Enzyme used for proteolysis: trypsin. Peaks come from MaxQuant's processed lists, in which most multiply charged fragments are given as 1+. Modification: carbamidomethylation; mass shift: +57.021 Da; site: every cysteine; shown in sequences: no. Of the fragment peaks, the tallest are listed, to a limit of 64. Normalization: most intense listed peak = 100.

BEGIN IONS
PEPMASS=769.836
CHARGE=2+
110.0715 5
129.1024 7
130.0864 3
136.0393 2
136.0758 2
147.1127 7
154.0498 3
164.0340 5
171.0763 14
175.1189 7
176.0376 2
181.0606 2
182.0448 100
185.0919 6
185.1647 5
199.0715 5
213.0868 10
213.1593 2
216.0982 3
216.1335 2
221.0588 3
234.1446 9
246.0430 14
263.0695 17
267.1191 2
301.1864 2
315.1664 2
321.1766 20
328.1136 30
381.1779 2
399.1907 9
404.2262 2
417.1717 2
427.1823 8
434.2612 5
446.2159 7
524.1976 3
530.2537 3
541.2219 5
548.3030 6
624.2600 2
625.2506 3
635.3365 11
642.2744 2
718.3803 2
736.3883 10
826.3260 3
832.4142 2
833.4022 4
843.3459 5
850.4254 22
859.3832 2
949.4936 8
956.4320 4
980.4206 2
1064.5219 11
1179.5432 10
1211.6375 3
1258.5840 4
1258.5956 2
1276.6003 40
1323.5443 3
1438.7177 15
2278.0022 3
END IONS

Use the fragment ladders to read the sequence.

Precursor m/z 769.836, charge 2+, neutral mass 1537.657 Da.

Reading from the C-terminal end, the y series starts at water plus a proton (19.018):
y1 147.1127: +128.0949 = K
y2 234.1446: +87.0319 = S
y3 321.1766: +87.0320 = S
y4 434.2612: +113.0846 = L/I
y5 548.3030: +114.0418 = N
y6 635.3365: +87.0335 = S
y7 736.3883: +101.0518 = T
y8 850.4254: +114.0371 = N
y9 949.4936: +99.0682 = V
y10 1064.5219: +115.0283 = D
y11 1179.5432: +115.0213 = D
y12 1276.6003: +97.0571 = P
From the last y ion up to MH+: 262.06 = a gap (could be D + M(+15.99), or M + M, in either order)

From these steps alone: <262.06>PDDVNTSNLSSK. Read L as L or I.

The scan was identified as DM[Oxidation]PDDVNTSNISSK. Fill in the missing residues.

262.06 Da is DM[Oxidation], whose residues add up to 262.062.
The whole peptide comes to 1537.657 Da, against 1537.657 measured.

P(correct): 0.99
Identified fragments: [(129.1024, "y1-H2O"), (130.0864, "y1-NH3"), (147.1127, "y1"), (199.0715, "b2-CH4SO"), (216.1335, "y2-H2O"), (234.1446, "y2"), (263.0695, "b2"), (315.1664, "internal VNT"), (321.1766, "y3"), (328.1136, "internal PDD"), (417.1717, "internal NTSN"), (427.1823, "internal PDDV"), (434.2612, "y4"), (541.2219, "internal PDDVN"), (548.3030, "y5"), (625.2506, "b6-CH4SO"), (635.3365, "y6"), (642.2744, "internal PDDVNT"), (736.3883, "y7"), (832.4142, "y8-H2O"), (833.4022, "y8-NH3"), (850.4254, "y8"), (949.4936, "y9"), (1064.5219, "y10"), (1179.5432, "y11"), (1258.5956, "y12-H2O"), (1276.6003, "y12")]